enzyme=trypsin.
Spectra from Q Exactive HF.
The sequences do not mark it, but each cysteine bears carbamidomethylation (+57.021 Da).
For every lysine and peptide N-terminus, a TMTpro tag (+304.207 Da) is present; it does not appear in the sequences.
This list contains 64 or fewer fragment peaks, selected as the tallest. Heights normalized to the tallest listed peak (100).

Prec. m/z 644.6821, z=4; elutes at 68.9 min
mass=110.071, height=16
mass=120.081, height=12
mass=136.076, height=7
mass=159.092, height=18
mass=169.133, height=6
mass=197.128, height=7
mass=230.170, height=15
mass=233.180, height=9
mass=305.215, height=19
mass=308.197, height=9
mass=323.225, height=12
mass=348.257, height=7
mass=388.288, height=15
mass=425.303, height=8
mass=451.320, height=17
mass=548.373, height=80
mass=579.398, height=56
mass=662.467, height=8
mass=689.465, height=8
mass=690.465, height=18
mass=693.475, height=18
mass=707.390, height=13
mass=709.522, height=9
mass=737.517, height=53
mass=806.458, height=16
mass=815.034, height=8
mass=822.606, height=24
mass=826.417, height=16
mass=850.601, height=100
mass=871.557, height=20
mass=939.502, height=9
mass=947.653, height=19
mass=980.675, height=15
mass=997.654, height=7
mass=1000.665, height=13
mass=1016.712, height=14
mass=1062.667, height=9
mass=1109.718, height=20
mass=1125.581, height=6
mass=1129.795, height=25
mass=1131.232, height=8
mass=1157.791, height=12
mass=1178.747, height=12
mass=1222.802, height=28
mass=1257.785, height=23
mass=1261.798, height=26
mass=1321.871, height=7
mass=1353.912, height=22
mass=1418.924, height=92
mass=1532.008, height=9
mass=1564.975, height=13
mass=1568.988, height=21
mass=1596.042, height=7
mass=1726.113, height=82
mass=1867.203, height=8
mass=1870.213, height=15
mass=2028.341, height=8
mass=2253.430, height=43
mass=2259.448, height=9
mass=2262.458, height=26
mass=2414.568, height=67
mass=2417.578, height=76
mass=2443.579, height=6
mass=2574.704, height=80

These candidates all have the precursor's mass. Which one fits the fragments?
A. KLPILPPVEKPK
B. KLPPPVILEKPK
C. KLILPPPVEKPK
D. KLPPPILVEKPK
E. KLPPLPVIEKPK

E.

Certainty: 99%
Peak labels:
y1: 451.320
y2: 548.373
y3: 980.675
y4: 1109.718
y5: 1222.802
y6: 1321.871
y7: 1418.924
y8: 1532.008
y9^2: 815.034
y10: 1726.113
b1: 737.517
b2: 850.601
b3: 947.653
b5: 1157.791
b5^2: 579.398
b7: 1353.912
b9: 1596.042
b10: 2028.341
a1: 709.522
a2: 822.606
a5: 1129.795
internal PV-CO: 169.133
internal PV: 197.128
internal LPP: 308.197
internal PVIEK: 871.557
tag ion: 305.215